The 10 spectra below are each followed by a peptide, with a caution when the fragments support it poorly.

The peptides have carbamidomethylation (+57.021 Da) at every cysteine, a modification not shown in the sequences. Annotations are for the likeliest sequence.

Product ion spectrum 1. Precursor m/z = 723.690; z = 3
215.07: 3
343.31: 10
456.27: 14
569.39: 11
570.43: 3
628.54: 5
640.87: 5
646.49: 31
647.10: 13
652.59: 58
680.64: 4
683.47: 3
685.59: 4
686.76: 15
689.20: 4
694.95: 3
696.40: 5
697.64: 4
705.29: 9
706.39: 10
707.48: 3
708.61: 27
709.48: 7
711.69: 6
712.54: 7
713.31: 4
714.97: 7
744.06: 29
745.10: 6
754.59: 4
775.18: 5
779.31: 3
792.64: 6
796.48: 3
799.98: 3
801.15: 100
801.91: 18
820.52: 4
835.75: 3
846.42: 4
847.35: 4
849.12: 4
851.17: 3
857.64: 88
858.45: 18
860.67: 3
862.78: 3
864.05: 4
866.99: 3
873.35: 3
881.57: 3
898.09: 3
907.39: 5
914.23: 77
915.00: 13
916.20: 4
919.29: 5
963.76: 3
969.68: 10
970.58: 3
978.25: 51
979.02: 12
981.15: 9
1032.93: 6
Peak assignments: y10 2+ (628.54); y11 2+ (708.61); y12 2+ (744.06); y13 2+ (801.15); y14 2+ (857.64); y15 2+ (914.23); y16 2+ (978.25); y16 3+ (652.59); b2 (215.07); b4 (456.27); b5 (569.39); b6 (683.47); b7 (754.59); b11 2+ (646.49); b3 or y3-H2O (343.31); b5 iso1 (570.43)
Suggested sequence: DVQLLNACFDDIEKFVSR
Match confidence: very likely
Calculated monoisotopic mass: 2168.0572 Da; Intensity explained: 64%

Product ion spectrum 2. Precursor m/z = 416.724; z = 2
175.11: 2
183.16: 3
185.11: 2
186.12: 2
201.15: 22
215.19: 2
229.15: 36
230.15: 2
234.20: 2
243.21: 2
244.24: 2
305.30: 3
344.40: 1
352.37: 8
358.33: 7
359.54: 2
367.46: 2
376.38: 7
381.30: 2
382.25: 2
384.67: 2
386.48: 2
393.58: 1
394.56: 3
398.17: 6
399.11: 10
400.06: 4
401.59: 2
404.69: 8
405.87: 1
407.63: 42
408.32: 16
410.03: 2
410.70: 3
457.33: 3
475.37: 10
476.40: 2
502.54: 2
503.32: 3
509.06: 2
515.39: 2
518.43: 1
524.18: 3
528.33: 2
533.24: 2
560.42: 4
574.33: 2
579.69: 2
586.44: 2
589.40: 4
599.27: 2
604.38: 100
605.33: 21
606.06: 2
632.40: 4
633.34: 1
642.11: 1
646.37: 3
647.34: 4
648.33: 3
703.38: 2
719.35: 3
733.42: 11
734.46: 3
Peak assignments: y3 (305.30); y4 (376.38); y5 (475.37); y6 (604.38); y7 (733.42); b2 (229.15); y6-H2O (586.44); a2 (201.15); precursor-H2O 2+ (407.63); y5 iso1 (476.40); y6 iso1 (605.33); y7 iso1 (734.46)
Suggested sequence: VEEVAASK
Match confidence: near certain
Calculated monoisotopic mass: 831.4338 Da; Intensity explained: 62%

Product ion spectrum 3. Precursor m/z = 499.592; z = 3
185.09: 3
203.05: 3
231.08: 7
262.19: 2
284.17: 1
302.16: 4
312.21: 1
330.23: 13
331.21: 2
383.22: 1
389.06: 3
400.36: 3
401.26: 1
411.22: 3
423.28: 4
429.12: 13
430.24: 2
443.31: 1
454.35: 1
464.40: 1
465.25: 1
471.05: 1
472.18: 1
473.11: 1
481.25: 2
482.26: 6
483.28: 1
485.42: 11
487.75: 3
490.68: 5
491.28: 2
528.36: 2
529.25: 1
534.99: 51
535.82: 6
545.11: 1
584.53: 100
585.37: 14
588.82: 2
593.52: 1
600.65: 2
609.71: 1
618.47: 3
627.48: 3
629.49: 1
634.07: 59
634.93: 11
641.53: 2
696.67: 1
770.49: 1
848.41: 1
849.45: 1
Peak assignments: y6 2+ (400.36); y8 2+ (485.42); y9 2+ (534.99); y10 2+ (584.53); y11 2+ (634.07); b2 (231.08); b3 (330.23); b5 (528.36); b11 2+ (618.47); b4-H2O (411.22); b9-H2O 2+ (487.75); a2 (203.05); a3 (302.16); b4 or y7 2+ (429.12); b5 iso1 (529.25)
Suggested sequence: DDVVVIGFFKDDK
Match confidence: near certain
Calculated monoisotopic mass: 1495.7559 Da; Intensity explained: 75%

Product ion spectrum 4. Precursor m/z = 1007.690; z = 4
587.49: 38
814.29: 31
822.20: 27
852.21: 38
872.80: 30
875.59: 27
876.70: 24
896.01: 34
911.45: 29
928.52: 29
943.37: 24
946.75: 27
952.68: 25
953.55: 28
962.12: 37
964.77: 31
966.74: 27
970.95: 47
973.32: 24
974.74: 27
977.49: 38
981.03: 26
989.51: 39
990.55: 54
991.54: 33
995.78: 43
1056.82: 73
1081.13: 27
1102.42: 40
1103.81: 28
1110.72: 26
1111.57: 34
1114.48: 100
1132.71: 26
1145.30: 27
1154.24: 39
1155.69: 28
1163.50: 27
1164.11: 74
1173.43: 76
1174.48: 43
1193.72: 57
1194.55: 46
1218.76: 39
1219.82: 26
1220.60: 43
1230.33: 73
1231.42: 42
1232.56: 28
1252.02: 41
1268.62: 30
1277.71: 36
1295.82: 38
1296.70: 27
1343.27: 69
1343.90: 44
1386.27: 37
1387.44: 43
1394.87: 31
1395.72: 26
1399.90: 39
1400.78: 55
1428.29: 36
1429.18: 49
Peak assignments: y6 (814.29); y9 (1173.43); y10 (1230.33); b17 2+ (1081.13); b19 2+ (1193.72); b21 2+ (1277.71); b23 2+ (1399.90); b24 2+ (1428.29); y9 iso1 (1174.48); y10 iso1 (1231.42)
Suggested sequence: EYMETQM(ox)GPDYYYGRPYPQPAMIGPYVYDMETR
Match confidence: long shot
Not ruled out: EYM(ox)ETQMGPDYYYGRPYPQPAMIGPYVYDMETR - long shot; EYMETQMGPDYYYGRPYPQPAM(ox)IGPYVYDMETR - long shot
The site of the modification is ambiguous.

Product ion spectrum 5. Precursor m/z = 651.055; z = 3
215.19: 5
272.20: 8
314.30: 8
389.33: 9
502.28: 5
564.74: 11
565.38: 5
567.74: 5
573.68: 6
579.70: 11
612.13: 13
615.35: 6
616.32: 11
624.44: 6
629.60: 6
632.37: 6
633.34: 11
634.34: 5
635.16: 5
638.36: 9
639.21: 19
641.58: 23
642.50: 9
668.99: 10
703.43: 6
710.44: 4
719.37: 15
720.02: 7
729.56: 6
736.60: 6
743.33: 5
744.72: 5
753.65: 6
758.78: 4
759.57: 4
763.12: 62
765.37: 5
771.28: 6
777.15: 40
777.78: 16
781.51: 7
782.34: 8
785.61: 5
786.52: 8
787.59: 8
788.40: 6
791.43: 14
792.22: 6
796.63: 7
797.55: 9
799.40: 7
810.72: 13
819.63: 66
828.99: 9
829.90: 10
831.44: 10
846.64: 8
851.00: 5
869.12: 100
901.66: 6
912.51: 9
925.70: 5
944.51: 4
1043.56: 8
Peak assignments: y12 2+ (668.99); y13 2+ (719.37); y14 2+ (763.12); y15 2+ (819.63); y16 2+ (869.12); y16 3+ (579.70); y17 2+ (925.70); b2 (215.19); b3 (314.30); b6 (615.35); b16 2+ (846.64); a8 (797.55)
Suggested sequence: TLVISTIPGEIIKPNDIK
Match confidence: very likely
Calculated monoisotopic mass: 1950.1401 Da; Intensity explained: 41%

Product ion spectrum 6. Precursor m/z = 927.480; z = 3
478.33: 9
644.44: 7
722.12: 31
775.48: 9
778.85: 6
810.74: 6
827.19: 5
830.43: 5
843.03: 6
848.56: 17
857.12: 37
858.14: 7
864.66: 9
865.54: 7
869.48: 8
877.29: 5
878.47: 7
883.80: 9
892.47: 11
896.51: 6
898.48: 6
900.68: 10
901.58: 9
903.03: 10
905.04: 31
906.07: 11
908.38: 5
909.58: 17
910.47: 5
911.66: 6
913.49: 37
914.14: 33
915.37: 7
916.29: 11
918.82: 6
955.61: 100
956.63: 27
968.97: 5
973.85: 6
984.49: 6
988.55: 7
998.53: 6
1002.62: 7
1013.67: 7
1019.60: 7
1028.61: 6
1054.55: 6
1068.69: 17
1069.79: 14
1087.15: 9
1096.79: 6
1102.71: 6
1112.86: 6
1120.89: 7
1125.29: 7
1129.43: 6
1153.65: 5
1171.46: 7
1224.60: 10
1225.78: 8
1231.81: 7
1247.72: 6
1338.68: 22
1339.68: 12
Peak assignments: y5 (644.44); y8 (955.61); y8 2+ (478.33); y9 (1068.69); y10 (1231.81); y12 2+ (722.12); b9 (1153.65); b10 (1224.60); b11 (1338.68); b13 2+ (775.48); b14 2+ (857.12); b15 2+ (913.49); y8 iso1 (956.63); y9 iso1 (1069.79); b10 iso1 (1225.78); b11 iso1 (1339.68)
Suggested sequence: YYLDDVDRIANPNYLPTLQDILR
Match confidence: very likely
Calculated monoisotopic mass: 2779.4181 Da; Intensity explained: 47%; Species: Magallana gigas

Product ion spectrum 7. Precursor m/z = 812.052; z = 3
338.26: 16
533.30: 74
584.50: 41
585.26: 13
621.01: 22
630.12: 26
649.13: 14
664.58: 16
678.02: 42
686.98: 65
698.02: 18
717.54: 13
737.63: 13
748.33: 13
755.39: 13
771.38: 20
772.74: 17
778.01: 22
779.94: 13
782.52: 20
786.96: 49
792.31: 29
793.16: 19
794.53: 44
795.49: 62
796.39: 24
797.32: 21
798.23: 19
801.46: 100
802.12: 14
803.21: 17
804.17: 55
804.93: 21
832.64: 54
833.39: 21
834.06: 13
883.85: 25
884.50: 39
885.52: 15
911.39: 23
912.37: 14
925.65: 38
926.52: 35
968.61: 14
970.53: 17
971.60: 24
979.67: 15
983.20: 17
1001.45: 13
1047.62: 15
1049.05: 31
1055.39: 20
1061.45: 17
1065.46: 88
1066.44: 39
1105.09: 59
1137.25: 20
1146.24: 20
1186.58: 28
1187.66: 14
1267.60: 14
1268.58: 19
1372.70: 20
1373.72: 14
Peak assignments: y2 (338.26); y10 2+ (584.50); y12 2+ (698.02); y13 2+ (755.39); y14 2+ (804.17); y15 2+ (832.64); y16 2+ (925.65); b6 (771.38); b11 (1267.60); b19 2+ (1049.05); b15-H2O 2+ (794.53)
Suggested sequence: LLDQDWGPDRAPGPSVYNDYR
Match confidence: very likely
Calculated monoisotopic mass: 2433.1349 Da; Intensity explained: 20%; Species: Magallana gigas

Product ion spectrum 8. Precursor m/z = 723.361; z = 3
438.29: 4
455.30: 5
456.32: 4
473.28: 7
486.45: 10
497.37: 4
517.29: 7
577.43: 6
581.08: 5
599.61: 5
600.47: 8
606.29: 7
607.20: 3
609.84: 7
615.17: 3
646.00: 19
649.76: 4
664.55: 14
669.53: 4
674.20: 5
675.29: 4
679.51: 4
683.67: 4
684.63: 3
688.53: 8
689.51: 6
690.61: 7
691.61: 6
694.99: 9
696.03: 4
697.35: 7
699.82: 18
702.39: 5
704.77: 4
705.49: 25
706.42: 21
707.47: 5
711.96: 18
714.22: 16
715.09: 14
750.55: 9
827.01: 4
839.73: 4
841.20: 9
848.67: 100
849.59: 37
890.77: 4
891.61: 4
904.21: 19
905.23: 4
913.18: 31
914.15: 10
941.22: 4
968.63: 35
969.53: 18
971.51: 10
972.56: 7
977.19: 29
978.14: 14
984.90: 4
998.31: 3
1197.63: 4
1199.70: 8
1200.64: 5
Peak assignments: y5 (517.29); y9 (971.51); y9 2+ (486.45); y11 (1199.70); y11 2+ (600.47); y12 2+ (664.55); y14 2+ (750.55); y16 2+ (848.67); y17 2+ (913.18); y18 2+ (977.19); b4 (473.28); b6 (669.53); b8 (841.20); b11 (1197.63); b4-H2O (455.30); y9 iso1 (972.56); y11 iso1 (1200.64)
Suggested sequence: SKQEPVGDKPMPNNEAASIR
Match confidence: near certain
Calculated monoisotopic mass: 2167.0692 Da; Intensity explained: 38%; Species: Magallana gigas

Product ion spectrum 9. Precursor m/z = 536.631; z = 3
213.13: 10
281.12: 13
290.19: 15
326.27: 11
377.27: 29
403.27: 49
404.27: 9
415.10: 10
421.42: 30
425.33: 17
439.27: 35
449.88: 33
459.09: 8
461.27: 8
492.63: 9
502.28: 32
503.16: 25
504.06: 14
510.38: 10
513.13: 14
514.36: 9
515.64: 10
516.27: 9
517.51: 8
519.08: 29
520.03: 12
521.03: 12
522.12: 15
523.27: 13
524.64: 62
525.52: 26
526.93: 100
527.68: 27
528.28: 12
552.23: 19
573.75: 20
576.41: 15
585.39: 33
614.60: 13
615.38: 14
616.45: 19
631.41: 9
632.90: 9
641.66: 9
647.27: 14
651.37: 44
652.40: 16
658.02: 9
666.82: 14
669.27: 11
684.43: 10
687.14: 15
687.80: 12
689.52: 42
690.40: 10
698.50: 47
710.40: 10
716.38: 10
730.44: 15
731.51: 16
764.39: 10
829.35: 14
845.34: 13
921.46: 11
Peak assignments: y3 (377.27); y5 (687.14); y8 2+ (449.88); y11 2+ (585.39); y13 2+ (698.50); b2 (213.13); b3 (326.27); b4 (439.27); b7 (710.40); b10 (921.46); b10 2+ (461.27); b12 2+ (616.45); b13 2+ (666.82); y5-H2O (669.27); y7 2+ or b4-H2O (421.42)
Suggested sequence: LVIIVGDGPGFYTTR
Match confidence: near certain
Calculated monoisotopic mass: 1606.8719 Da; Intensity explained: 26%

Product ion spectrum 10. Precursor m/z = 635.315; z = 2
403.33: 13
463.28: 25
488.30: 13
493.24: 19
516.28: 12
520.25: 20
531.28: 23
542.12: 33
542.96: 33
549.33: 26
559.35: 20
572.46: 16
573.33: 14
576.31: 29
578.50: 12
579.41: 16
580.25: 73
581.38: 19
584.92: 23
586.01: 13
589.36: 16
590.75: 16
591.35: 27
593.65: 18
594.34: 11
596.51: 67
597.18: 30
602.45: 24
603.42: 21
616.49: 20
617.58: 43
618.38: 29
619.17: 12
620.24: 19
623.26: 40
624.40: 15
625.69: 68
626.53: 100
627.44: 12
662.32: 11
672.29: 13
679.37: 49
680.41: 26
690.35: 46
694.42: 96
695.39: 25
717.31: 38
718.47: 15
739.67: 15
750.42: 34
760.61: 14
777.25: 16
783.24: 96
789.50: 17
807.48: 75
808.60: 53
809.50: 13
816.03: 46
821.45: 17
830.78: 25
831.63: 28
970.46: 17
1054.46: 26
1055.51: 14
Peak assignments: y3 (403.33); y4 (531.28); y5 (694.42); y6 (807.48); y7 (970.46); y8 2+ (542.96); b4 (463.28); b5 (576.31); y6-H2O (789.50); b5-NH3 (559.35); precursor-H2O 2+ (626.53); y5 iso1 (695.39)
Suggested sequence: ANNYIYQEVR
Match confidence: near certain
Calculated monoisotopic mass: 1268.6149 Da; Intensity explained: 25%

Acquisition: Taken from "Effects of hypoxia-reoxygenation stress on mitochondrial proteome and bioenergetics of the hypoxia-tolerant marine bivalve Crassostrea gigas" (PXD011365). The biological source of the sample is Magallana gigas. Digestion of the proteins employed trypsin. MS2 resolution: low (0.5 m/z tolerance).